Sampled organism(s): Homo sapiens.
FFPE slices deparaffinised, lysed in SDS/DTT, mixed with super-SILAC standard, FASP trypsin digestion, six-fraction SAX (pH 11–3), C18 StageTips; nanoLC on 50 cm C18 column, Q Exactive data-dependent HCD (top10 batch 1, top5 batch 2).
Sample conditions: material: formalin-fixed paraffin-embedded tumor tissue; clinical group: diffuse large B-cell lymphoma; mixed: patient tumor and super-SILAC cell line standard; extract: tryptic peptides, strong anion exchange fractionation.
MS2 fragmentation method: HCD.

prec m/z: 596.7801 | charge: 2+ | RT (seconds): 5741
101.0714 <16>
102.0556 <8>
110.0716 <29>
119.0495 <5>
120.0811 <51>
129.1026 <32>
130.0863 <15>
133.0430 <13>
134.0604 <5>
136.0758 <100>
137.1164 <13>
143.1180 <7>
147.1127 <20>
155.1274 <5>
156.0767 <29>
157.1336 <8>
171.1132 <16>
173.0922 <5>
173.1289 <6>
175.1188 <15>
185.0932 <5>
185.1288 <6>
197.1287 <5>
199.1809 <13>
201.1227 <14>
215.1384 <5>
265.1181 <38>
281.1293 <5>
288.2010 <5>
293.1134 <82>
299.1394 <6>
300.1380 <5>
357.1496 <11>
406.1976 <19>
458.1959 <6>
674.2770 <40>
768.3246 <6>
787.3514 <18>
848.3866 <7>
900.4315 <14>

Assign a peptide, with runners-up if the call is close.
YELISETGGSH
Reliability: near certain

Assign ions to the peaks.
102.0556 = imm. E | 110.0716 = imm. H | 136.0758 = imm. Y | 156.0767 = y1 | 173.1289 = int(IS-CO) | 201.1227 = int(IS) | 265.1181 = a2 | 293.1134 = b2 | 357.1496 = y4 | 406.1976 = b3 | 458.1959 = y5 | 674.2770 = y7 | 787.3514 = y8 | 900.4315 = y9

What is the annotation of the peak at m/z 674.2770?
That peak, m/z 674.2770, is y7: the last 7 residues (SETGGSH), charge 1+.

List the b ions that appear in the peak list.
b2 and b3.